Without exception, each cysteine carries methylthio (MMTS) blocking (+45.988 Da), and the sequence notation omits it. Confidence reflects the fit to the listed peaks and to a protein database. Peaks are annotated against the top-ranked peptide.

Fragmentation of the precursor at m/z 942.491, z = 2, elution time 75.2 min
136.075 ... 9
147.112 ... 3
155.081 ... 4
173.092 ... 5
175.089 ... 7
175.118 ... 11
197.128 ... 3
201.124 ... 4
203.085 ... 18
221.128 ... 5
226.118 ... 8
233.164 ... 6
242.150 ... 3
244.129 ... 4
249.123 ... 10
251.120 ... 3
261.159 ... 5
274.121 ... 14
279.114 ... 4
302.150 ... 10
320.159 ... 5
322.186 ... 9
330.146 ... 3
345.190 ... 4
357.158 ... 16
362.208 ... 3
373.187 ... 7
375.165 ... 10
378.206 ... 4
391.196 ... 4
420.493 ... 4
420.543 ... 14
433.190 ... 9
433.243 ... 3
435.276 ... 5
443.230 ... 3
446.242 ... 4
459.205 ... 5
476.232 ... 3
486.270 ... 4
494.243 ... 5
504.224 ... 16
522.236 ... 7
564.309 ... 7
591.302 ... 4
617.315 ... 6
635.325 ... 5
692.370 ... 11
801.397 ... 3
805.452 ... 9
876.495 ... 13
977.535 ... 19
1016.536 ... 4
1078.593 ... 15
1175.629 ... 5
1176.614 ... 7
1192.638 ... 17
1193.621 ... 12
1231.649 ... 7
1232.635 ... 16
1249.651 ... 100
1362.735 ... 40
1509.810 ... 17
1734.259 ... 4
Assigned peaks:
| m/z | ion |
|---|---|
| 175.118 | y(1) +R |
| 322.186 | y(2) +F |
| 435.276 | y(3) +L |
| 564.309 | y(4) +E |
| 692.370 | y(5) +Q |
| 805.452 | y(6) +I |
| 876.495 | y(7) +A |
| 977.535 | y(8) +T |
| 1078.593 | y(9) +T |
| 1192.638 | y(10) +N |
| 1249.651 | y(11) +G |
| 1362.735 | y(12) +I |
| 1509.810 | y(13) +F |
| 203.085 | b(2) +MA |
| 274.121 | b(3) +A |
| 375.165 | b(4) +T |
| 522.236 | b(5) +F |
| 635.325 | b(6) +I |
| 1175.629 | y(10)-NH3 |
| 1231.649 | y(11)-H2O |
| 1232.635 | y(11)-NH3 |
| 357.158 | b(4)-H2O |
| 504.224 | b(5)-H2O |
| 617.315 | b(6)-H2O |
| 175.089 | a(2) |
| 494.243 | a(5) |
| 155.081 | int AT-H2O |
| 173.092 | int AT |
| 221.128 | int TF-CO |
| 226.118 | int AAT-H2O |
| 233.164 | int FI-CO |
| 242.150 | int IQ |
| 244.129 | int AAT |
| 249.123 | int TF |
| 261.159 | int FI |
| 302.150 | int ATF-H2O |
| 320.159 | int ATF |
| 362.208 | int TFI |
| 391.196 | int AATF |
| 433.243 | int ATFI |
Hits:
1. MAATFIGNTTAIQELFR | 0.99
Chemical formula: C84H134N22O25S
Calculated monoisotopic mass: 1882.9611 Da
Share of listed intensity explained: 79%
Backbone bonds with an ion: 15 of 16
Precursor neutral mass: 1882.967 Da
Order taken from the database: M1-A2

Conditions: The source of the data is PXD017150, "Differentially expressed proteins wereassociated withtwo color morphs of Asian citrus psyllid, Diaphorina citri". Organism(s): Diaphorina citri. Digestion protease: trypsin. Spectra from Q Exactive.